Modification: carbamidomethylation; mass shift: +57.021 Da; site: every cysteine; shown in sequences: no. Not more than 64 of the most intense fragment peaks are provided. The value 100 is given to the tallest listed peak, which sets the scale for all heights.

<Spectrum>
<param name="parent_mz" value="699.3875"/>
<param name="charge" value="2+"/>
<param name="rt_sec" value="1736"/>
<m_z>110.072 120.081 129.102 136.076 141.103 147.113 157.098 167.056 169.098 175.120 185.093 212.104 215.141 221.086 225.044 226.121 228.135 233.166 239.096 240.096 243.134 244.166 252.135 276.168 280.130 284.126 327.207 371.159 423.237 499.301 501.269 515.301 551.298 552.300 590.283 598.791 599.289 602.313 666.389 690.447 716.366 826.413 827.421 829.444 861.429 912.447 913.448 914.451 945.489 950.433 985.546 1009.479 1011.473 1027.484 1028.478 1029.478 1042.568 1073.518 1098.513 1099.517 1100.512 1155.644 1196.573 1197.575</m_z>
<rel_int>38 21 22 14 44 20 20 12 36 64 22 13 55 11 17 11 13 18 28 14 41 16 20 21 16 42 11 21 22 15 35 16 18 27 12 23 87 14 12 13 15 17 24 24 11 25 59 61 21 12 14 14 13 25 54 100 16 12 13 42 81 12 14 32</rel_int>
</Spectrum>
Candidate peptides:
#1 LELGGVINTPQEK (strong)
Modified residues: none; Monoisotopic mass: 1396.7562 Da; Share of listed intensity explained: 16%; Backbone bonds with an ion: 8 of 12; Protein match: BBSome complex member BBS7 (BBS7, Q8IWZ6); Location: 69-81; Measured neutral mass: 1396.760 Da; Residues the ladder does not order: L1-E2, G5-V6, P10-E12
Labelled peaks: 129.102 [y1-18], 147.113 [y1], 215.141 [a2], 243.134 [b2], 501.269 [y4], 602.313 [y5], 716.366 [y6], 829.444 [y7], 985.546 [y9], 1042.568 [y10], 1155.644 [y11]

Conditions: The sample is from Homo sapiens. Sample conditions: material: BCL6 immunocomplex gel band; extract: BCL6 immunoprecipitation, in-gel trypsin digest; treatment: bait: BCL6. The protease used was trypsin. Instrument: Orbitrap Fusion Lumos, HCD.